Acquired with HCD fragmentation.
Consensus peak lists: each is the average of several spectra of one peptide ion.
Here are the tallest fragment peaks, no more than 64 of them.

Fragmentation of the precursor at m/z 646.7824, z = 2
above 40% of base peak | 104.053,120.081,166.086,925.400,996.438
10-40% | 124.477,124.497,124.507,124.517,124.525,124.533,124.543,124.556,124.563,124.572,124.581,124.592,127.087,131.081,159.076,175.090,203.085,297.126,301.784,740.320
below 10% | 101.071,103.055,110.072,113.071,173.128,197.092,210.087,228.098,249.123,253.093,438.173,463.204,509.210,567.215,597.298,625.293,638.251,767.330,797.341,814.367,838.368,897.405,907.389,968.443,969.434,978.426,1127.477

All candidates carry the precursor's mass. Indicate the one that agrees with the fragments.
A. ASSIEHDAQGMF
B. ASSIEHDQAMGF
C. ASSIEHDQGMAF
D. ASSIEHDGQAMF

D - ASSIEHDGQAMF.

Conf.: 0.99
Peak labels: 166.086 y1, 297.126 y2, 159.076 b2, 625.293 b6, 740.320 b7, 797.341 b8, 925.400 b9, 463.204 b9++, 996.438 b10, 1127.477 b11, 228.098 b3-H2O, 907.389 b9-H2O, 978.426 b10-H2O, 131.081 a2, 597.298 a6, 897.405 a9, 968.443 a10, 175.090 int. AM-CO, 203.085 int. AM, 253.093 int. HD, 438.173 int. HDGQ, 101.071 Imm-Q, 104.053 Imm-M, 110.072 Imm-H, 120.081 Imm-F, 969.434 a10 isotope